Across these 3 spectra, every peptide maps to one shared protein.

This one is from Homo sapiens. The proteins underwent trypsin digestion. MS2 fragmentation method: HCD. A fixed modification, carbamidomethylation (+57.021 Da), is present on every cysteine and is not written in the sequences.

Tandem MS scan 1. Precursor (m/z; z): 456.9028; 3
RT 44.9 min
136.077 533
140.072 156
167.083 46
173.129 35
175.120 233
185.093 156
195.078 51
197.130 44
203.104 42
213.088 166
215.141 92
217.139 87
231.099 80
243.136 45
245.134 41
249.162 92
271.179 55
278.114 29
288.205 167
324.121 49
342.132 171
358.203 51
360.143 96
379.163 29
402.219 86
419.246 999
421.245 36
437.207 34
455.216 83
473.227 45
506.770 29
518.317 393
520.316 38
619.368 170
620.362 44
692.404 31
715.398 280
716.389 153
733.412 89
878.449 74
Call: ETELYNTVMLR
P(correct): 99%
Peak identities:
136.077: imm(Y)
175.120: y1
203.104: a2
213.088: b2-H2O
215.141: EL-CO internal
217.139: ML-CO internal
231.099: b2
243.136: EL internal
245.134: ML internal
271.179: y2-NH3
278.114: YN internal
288.205: y2
342.132: b3-H2O
358.203: y6-H2O++
360.143: b3
379.163: YNT internal
402.219: y3-NH3
419.246: y3
455.216: b4-H2O
473.227: b4
518.317: y4
619.368: y5
715.398: y6-H2O
733.412: y6

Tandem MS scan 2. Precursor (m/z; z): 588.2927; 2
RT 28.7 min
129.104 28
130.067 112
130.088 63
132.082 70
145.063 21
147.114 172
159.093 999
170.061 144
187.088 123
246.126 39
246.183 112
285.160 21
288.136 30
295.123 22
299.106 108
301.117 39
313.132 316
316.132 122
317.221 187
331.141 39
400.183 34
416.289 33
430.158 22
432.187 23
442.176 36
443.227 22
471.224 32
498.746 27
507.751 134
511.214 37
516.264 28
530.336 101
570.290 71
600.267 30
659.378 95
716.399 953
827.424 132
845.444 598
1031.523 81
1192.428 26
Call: GSWQ[Deamidated]GENVAVK
P(correct): 99%
Peak identities:
129.104: y1-H2O
130.088: y1-NH3
145.063: b2
147.114: y1
159.093: imm(W)
246.183: y2
285.160: NVA internal
288.136: WQ[Deamidated]-CO internal
301.117: GEN internal
313.132: b3-H2O
316.132: WQ[Deamidated] internal
317.221: y3
331.141: b3
400.183: GENV internal
416.289: y4
430.158: Q[Deamidated]GEN internal
442.176: b4-H2O
507.751: y9-NH3++
516.264: y9++
530.336: y5
659.378: y6
716.399: y7
827.424: y8-H2O
845.444: y8
1031.523: y9

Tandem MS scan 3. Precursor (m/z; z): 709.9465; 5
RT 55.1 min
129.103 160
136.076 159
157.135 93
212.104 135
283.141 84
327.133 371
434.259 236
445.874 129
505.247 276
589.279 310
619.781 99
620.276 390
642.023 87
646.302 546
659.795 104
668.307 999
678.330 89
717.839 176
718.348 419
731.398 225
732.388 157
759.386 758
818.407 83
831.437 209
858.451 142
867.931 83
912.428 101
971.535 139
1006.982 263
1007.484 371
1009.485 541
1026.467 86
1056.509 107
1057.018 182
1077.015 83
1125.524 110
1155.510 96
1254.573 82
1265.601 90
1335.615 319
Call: RMVSN[Deamidated]GIVEDYKPPFYDVVPNDPSFEDMRK
P(correct): 99%
Peak identities:
129.103: y1-H2O
136.076: imm(Y)
212.104: PN internal
327.133: PND internal
434.259: y3
445.874: y11+++
505.247: y8++
589.279: b5
619.781: y10++
620.276: PPFYD internal
646.302: b6
659.795: y11-NH3++
668.307: y11++
678.330: y5
717.839: y12++
718.348: y18+++
759.386: b7
858.451: b8
867.931: b15++
912.428: y7
1006.982: b17++
1007.484: b17++ isotope
1009.485: y8
1056.509: b18++
1057.018: b18++ isotope
1077.015: y18++
1265.601: b11
1335.615: y11

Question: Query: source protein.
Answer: Activin receptor type-1 (ACVR1, Q04771).

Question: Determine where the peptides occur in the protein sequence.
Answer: GSWQGENVAVK (225-235), ETELYNTVMLR (248-258), RMVSNGIVEDYKPPFYDVVPNDPSFEDMRK (417-446).

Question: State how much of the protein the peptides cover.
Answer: The sequence coverage is 52 of 509 residues, equal to 10%.